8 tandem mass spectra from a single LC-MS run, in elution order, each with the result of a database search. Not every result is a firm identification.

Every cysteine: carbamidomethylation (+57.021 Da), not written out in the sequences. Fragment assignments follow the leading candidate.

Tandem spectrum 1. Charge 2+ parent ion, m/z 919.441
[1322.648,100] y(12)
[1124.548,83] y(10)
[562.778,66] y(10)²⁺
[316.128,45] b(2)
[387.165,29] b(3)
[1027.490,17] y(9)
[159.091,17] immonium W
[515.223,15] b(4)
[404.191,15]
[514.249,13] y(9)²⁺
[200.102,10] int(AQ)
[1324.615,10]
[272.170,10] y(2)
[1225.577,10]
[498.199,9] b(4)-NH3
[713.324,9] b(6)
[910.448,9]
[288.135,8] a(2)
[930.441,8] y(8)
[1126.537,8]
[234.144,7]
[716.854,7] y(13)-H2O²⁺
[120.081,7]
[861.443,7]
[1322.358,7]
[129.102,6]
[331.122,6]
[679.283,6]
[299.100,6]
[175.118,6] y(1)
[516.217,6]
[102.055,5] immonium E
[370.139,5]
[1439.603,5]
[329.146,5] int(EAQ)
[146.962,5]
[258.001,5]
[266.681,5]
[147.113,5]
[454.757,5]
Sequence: WEAQPTPPPSSNCIPR at M+1 [confident, 99%]

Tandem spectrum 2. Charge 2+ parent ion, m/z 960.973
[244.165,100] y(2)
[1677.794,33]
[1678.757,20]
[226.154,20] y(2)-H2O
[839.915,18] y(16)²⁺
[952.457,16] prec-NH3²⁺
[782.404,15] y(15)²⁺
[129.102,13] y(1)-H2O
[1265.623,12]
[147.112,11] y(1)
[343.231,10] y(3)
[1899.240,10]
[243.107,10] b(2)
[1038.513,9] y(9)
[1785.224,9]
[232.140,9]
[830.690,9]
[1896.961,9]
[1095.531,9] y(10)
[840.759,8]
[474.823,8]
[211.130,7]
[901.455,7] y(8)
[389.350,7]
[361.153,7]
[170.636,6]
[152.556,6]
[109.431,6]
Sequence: NQN(+0.98)GQLGLGHNEDSLVPK [probable, 90%]

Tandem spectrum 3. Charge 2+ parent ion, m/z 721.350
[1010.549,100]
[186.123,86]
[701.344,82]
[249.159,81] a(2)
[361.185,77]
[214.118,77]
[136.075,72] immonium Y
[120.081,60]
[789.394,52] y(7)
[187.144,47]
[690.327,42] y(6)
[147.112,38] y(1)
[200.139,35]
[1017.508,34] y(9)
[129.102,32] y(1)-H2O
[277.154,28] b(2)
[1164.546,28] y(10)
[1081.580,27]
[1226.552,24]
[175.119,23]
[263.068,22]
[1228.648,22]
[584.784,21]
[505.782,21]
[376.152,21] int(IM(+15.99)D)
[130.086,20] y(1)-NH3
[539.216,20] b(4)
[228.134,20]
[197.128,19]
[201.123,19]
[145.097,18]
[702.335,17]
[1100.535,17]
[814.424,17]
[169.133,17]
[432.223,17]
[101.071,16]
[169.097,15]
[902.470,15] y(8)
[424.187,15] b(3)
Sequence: YIM(+15.99)DIVGDELEK at M+1 [confident, 99%]

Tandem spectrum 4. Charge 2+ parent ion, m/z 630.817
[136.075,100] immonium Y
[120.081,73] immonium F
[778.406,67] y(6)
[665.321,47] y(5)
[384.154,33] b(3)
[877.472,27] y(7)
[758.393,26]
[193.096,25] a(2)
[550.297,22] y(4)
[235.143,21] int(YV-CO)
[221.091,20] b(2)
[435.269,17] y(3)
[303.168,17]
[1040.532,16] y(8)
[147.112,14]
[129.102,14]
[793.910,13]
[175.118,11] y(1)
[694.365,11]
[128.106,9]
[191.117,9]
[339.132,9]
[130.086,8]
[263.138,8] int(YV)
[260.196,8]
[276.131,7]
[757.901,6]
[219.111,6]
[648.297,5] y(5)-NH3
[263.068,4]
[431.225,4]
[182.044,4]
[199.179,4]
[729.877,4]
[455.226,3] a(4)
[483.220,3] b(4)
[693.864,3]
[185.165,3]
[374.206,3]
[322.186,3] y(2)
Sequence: GYYVLN(+0.98)DIFR [confident, 99%]

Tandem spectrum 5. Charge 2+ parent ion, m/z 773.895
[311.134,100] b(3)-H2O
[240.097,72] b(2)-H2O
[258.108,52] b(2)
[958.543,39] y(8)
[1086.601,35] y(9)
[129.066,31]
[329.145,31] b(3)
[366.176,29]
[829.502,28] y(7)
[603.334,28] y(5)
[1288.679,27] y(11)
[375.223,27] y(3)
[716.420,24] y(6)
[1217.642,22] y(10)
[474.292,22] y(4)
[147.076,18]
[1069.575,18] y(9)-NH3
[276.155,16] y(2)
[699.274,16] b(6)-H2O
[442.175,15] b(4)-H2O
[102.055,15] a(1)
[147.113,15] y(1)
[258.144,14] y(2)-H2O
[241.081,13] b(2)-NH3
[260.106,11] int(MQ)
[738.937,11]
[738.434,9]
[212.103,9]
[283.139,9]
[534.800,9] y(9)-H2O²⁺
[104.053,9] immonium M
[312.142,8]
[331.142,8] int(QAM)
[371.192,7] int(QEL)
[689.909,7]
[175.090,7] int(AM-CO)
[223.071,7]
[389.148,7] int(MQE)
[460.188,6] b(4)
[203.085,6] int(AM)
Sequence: EQAMQELIEVVEK at M+1 [confident, 99%]

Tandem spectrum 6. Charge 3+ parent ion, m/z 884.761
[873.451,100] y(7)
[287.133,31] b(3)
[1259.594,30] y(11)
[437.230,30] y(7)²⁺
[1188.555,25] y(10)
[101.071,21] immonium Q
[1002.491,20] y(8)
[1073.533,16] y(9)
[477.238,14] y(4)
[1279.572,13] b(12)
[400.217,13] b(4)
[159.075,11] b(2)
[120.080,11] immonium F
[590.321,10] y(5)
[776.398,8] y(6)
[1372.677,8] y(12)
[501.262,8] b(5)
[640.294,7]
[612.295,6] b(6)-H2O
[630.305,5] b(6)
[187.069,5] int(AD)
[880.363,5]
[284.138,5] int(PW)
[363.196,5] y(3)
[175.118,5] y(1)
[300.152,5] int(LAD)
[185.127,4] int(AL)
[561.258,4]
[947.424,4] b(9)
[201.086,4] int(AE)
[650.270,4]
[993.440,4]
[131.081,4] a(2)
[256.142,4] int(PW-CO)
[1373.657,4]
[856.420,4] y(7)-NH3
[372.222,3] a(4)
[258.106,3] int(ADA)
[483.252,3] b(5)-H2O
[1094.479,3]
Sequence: SAQITETTDFNALADAEPWLNSTR at M+1 [confident, 99%]

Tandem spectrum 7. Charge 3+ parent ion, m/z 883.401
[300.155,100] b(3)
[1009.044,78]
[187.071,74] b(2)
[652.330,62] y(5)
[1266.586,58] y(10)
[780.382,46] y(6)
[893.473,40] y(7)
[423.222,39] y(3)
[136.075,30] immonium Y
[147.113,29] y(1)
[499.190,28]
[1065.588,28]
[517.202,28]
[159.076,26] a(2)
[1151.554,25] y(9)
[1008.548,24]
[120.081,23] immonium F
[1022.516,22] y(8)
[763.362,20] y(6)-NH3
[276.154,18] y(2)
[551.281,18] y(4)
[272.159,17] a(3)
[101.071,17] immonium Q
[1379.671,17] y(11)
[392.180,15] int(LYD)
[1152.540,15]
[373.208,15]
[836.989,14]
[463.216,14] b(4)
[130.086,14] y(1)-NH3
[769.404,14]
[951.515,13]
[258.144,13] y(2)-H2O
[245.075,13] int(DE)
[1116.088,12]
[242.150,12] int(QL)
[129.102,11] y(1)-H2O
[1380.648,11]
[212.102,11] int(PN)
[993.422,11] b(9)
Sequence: DALYDGPNFM(+15.99)QLDEELQTQFEK at M+1 [confident, 98%]

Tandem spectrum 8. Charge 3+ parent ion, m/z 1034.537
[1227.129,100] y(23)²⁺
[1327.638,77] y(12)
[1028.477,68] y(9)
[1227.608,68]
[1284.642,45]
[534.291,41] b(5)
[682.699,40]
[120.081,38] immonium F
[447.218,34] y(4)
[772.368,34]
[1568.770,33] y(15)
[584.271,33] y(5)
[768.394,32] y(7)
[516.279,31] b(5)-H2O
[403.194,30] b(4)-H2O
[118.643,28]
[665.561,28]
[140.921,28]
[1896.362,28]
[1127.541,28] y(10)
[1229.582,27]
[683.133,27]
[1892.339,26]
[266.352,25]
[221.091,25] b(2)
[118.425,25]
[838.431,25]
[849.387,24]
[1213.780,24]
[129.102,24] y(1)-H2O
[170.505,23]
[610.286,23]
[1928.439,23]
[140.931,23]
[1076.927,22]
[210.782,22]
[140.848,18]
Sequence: YGVTINPNVDQAFIAAVVTVMEAIHNEGK at M+1 [possible, 50%] / YGVTINPN(+0.98)VDQAFIAAVVTVMEAIHNEGK [unlikely, 25%] / YGVTIN(+0.98)PNVDQAFIAAVVTVMEAIHNEGK [unlikely, 5%] / YGVTINPNVDQ(+0.98)AFIAAVVTVMEAIHNEGK [unlikely, 5%]
A deamidated peptide is hard to tell from a heavier isotope of the unmodified one.

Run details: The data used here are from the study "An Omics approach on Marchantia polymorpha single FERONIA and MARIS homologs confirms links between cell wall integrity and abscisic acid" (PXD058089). Sample species: Marchantia polymorpha. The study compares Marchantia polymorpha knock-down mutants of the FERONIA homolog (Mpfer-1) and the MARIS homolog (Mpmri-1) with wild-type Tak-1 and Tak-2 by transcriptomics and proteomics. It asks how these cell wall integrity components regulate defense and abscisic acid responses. Conditions of this sample: run type: fraction series; material: thallus with rhizoids; pooled conditions: Tak-1, Tak-2, Mpfer-1, Mpmri-1; extract: strong cation exchange fractionation; fraction: SCX fraction 6. The proteins had been digested by trypsin. Mass spectrometer: Q Exactive Plus. Fragmentation method: HCD.